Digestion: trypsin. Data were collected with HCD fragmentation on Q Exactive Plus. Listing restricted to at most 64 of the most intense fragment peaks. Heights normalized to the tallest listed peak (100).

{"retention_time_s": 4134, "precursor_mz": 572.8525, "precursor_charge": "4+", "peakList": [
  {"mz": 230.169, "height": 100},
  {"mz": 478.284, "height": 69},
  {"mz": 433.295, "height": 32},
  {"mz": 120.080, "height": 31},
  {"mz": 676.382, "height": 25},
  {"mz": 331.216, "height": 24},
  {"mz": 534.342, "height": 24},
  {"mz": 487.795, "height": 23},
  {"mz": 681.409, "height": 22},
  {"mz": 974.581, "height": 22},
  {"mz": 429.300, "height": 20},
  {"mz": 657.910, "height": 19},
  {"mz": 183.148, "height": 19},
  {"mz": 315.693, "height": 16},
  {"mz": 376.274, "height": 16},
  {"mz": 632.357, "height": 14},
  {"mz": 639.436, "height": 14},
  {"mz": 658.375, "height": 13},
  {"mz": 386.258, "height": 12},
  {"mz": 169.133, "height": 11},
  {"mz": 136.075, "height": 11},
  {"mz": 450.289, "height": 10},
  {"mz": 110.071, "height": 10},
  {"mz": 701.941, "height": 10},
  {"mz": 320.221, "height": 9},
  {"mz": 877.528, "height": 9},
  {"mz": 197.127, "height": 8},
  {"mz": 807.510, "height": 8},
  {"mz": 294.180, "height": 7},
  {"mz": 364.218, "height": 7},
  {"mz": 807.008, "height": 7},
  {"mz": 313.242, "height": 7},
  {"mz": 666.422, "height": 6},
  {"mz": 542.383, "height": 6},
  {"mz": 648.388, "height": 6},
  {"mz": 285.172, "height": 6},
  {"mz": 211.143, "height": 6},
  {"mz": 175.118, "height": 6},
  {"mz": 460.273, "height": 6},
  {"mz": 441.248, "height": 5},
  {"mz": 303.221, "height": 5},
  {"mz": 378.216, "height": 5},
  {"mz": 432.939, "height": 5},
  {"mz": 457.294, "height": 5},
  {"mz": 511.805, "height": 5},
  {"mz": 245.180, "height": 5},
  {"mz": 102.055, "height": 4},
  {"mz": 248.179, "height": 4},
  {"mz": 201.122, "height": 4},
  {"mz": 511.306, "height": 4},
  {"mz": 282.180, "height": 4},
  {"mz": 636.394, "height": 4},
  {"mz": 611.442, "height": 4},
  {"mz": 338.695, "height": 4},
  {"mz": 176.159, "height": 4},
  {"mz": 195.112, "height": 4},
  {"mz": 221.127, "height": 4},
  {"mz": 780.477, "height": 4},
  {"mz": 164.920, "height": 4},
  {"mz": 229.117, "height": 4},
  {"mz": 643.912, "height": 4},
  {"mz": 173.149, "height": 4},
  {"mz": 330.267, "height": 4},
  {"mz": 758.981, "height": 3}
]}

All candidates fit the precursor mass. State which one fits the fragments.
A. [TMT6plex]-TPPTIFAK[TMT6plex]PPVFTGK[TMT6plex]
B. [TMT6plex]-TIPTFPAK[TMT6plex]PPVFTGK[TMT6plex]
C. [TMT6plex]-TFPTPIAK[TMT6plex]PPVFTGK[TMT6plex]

The answer is C, [TMT6plex]-TFPTPIAK[TMT6plex]PPVFTGK[TMT6plex]. b and y ion matches: 12 for A, 12 for B and 15 for C.

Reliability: high
Matched peaks:
- 230.169: intact tag
- 478.284: b2
- 433.295: y2
- 120.080: immonium F
- 676.382: b4
- 331.216: b1
- 534.342: y3
- 487.795: y7++
- 681.409: y4
- 974.581: y7
- 429.300: int(AK[TMT6plex])
- 657.910: b8++
- 183.148: int(PI-CO)
- 376.274: y1
- 639.436: int(PIAK[TMT6plex])
- 658.375: b4-H2O
- 169.133: int(PV-CO)
- 450.289: a2
- 701.941: y9++
- 877.528: y6
- 197.127: int(PV)
- 807.510: y11++ isotope
- 294.180: int(PPV)
- 807.008: y11++
- 666.422: y8++
- 542.383: int(IAK[TMT6plex])
- 648.388: a4
- 211.143: int(PI)
- 460.273: b2-H2O
- 441.248: int(PPVF)
- 303.221: a1
- 282.180: int(PIA)
- 195.112: int(PP)
- 780.477: y5